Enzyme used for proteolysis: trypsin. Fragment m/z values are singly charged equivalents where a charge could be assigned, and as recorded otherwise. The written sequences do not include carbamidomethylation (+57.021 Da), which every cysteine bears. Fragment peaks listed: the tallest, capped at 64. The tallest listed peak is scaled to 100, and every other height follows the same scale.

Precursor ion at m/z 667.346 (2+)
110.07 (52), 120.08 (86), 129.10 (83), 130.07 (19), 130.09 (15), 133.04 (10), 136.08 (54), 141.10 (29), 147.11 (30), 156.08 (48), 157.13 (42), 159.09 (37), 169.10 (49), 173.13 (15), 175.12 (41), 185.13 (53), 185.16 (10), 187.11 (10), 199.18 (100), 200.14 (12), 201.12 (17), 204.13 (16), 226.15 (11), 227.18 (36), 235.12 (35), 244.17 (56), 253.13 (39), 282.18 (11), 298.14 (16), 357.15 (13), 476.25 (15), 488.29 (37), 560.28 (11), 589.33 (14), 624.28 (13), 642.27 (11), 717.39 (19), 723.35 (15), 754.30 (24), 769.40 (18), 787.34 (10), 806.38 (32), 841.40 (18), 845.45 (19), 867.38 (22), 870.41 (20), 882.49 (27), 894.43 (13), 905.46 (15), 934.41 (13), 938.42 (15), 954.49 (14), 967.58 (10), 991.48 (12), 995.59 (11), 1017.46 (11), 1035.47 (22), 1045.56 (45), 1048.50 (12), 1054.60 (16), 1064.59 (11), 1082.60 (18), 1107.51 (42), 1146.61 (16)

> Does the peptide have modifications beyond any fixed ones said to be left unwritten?
No reportable modification.

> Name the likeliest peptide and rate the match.
LLSDVSCAPFPK 99%

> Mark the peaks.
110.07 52 unknown
120.08 86 Imm-F
129.10 83 y1-H2O
130.07 19 unknown
130.09 15 y1-NH3
133.04 10 Imm-C(cam)
136.08 54 unknown
141.10 29 unknown
147.11 30 y1
156.08 48 unknown
157.13 42 unknown
159.09 37 unknown
169.10 49 unknown
173.13 15 unknown
175.12 41 unknown
185.13 53 unknown
185.16 10 unknown
187.11 10 unknown
199.18 100 a2
200.14 12 unknown
201.12 17 unknown
204.13 16 unknown
226.15 11 y2-H2O
227.18 36 b2
235.12 35 unknown
244.17 56 y2
253.13 39 unknown
282.18 11 unknown
298.14 16 unknown
357.15 13 unknown
476.25 15 unknown
488.29 37 y4
560.28 11 unknown
589.33 14 unknown
624.28 13 unknown
642.27 11 unknown
717.39 19 unknown
723.35 15 unknown
754.30 24 unknown
769.40 18 unknown
787.34 10 unknown
806.38 32 y7
841.40 18 unknown
845.45 19 unknown
867.38 22 unknown
870.41 20 unknown
882.49 27 unknown
894.43 13 unknown
905.46 15 y8
934.41 13 unknown
938.42 15 unknown
954.49 14 unknown
967.58 10 unknown
991.48 12 unknown
995.59 11 unknown
1017.46 11 unknown
1035.47 22 unknown
1045.56 45 unknown
1048.50 12 unknown
1054.60 16 unknown
1064.59 11 unknown
1082.60 18 unknown
1107.51 42 y10
1146.61 16 unknown

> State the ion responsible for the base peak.
m/z 199.18 is due to a2, that is, the first 2 residues (LL), charge 1+, minus CO.

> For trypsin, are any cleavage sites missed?
No.